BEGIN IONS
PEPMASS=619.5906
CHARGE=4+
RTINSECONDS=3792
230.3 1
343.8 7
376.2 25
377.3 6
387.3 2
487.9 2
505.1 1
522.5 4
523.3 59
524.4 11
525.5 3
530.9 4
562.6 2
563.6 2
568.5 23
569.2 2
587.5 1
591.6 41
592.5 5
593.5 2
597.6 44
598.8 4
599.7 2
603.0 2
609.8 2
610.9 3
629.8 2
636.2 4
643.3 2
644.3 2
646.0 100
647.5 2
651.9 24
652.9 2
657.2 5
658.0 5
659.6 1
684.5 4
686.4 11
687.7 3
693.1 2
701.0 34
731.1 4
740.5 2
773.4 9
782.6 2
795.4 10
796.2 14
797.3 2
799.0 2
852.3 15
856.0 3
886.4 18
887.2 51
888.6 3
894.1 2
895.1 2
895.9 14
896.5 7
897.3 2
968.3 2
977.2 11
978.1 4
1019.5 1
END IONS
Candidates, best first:
#1 (tmt)-YHLPYPEAIFEISYFK(tmt) (0.99)
Mods: a TMT 6/10/11-plex tag on the N-terminus and a TMT 6/10/11-plex tag on K16
Elemental formula: C117[13C]8H177N21[15N]2O29
Monoisotopic mass: 2474.3292 Da
Precursor error: +1.7 ppm
Share of listed intensity explained: 32%
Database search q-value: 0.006
From protein: NAD-dependent protein deacetylase sirtuin-2 (SIRT2, Q8IXJ6)
Location: 110-125
Protein's organism: Homo sapiens
Residues whose order the peaks leave open: Y1-L3, P4-F10
Ions assigned: 343.8 (y(3)^2+) | 376.2 (y(1)) | 377.3 (y(1) isotope) | 523.3 (y(2)) | 524.4 (y(2) isotope) | 643.3 (b(3)) | 686.4 (y(3)) | 731.1 (b(10)^2+) | 773.4 (y(4)) | 795.4 (b(11)^2+) | 852.3 (b(12)^2+) | 886.4 (y(5) or b(13)-18^2+) | 895.9 (b(13)^2+) | 977.2 (b(14)^2+)

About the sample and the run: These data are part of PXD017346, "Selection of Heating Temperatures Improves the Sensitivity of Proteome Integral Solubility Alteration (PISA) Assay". Sample origin: Homo sapiens. Sample details: material: cell line lysate. Proteolysis was carried out with trypsin. MS2 spectra: CID, acquired on Orbitrap Fusion. MS2 resolution: low (0.5 m/z tolerance).